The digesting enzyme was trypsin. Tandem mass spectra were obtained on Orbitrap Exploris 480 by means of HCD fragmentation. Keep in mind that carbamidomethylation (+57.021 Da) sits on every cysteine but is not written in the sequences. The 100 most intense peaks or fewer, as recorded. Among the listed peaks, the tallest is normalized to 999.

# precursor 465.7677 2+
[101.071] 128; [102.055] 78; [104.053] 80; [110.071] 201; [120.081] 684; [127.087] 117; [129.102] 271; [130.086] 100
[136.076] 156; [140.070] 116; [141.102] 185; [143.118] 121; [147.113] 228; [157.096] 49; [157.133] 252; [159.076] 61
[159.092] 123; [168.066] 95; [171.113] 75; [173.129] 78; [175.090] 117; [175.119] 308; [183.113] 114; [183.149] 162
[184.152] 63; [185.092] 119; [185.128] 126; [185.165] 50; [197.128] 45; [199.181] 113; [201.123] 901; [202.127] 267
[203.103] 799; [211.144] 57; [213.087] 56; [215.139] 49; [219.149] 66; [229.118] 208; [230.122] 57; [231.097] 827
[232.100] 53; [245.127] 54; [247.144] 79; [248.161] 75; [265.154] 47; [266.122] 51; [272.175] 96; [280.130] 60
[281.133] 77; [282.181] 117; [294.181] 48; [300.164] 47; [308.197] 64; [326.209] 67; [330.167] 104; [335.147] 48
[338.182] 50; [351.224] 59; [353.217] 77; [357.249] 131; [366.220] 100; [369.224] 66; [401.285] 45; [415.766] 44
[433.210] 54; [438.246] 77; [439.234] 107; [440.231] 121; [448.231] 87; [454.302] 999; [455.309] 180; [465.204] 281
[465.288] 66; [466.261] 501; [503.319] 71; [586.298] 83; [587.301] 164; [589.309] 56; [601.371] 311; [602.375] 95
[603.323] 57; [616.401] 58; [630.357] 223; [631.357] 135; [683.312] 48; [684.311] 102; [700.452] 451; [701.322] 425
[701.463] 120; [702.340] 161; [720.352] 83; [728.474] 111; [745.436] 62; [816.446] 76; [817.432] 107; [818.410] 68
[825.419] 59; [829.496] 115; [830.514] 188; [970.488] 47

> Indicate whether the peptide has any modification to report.
Nope.

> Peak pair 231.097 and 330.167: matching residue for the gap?
Difference 99.070, in line with valine (V) (residue mass 99.068).

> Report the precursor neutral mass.
929.521 Da. Working: subtract the proton mass 1.00728 from the m/z, then multiply by 2.

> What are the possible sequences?
TEVFPPLK (confidence 99%)

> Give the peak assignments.
102.055 imm E | 120.081 imm F | 129.102 y1-H2O | 130.086 y1-NH3 | 147.113 y1 | 203.103 a2 | 213.087 b2-H2O | 231.097 b2 | 232.100 b2 isotope | 308.197 internal PPL | 330.167 b3 | 357.249 y3 | 454.302 y4 | 455.309 y4 isotope | 601.371 y5 | 602.375 y5 isotope

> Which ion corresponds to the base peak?
m/z: 454.302 | Ion: y4 | Description: the last 4 residues (PPLK), charge 1+